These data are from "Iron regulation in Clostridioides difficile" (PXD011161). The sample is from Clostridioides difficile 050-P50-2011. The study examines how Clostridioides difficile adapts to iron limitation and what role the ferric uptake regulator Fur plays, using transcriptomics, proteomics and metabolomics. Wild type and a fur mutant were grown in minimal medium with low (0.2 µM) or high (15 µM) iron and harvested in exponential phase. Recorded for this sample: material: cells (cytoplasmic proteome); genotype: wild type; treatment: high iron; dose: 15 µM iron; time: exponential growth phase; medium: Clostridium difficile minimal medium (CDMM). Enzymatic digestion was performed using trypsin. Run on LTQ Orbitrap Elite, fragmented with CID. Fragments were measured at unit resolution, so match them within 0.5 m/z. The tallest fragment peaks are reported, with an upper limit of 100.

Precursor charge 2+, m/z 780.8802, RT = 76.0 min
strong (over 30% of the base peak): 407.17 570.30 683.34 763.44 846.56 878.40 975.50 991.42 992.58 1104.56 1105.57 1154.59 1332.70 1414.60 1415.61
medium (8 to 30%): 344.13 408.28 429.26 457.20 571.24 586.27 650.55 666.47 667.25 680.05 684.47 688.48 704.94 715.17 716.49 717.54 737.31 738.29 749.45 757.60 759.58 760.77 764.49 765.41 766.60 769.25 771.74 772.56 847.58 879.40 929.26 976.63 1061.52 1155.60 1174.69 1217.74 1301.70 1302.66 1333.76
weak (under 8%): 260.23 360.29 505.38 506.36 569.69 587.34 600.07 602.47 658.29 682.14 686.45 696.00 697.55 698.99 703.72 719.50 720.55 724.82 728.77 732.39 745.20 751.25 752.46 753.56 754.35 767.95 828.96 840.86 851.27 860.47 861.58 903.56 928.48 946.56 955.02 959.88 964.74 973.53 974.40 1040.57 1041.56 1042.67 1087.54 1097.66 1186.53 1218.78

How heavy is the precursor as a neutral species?
M = (m/z − 1.00728) × 2 = 1559.746 Da.

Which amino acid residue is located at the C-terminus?
Lysine, i.e. K.

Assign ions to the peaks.
260.23 y2
344.13 b3
407.17 y3
408.28 y3 iso1
429.26 a4
457.20 b4
570.30 y4
571.24 y4 iso1
586.27 b5
587.34 b5 iso1
683.34 y5
684.47 y5 iso1
715.17 b6
771.74 prec-H2O²⁺
846.56 y6
847.58 y6 iso1
860.47 b7-H2O
878.40 b7
879.40 b7 iso1
973.53 b8-H2O
975.50 y7
976.63 y7 iso1
991.42 b8
992.58 b8 iso1
1087.54 y8-NH3
1104.56 y8
1105.57 y8 iso1
1154.59 b9
1155.60 b9 iso1
1217.74 y9
1218.78 y9 iso1
1301.70 b10
1332.70 y10
1333.76 y10 iso1
1414.60 b11
1415.61 b11 iso1

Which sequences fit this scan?
DIDIEEYIYM[+15.9949]IK (near certain, 99%)

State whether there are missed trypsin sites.
It has none.

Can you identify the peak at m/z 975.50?
m/z 975.50 is assigned as y7, that is, the last 7 residues (EYIYMIK), charge 1+.

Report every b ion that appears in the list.
b3, b4, b5, b6, b7, b8, b9, b10 and b11.

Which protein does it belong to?
SPOR domain-containing protein (KRQ00_003633, A0A9P4DBA7), residues 383 to 394 (other genes whose proteins hold it: 8).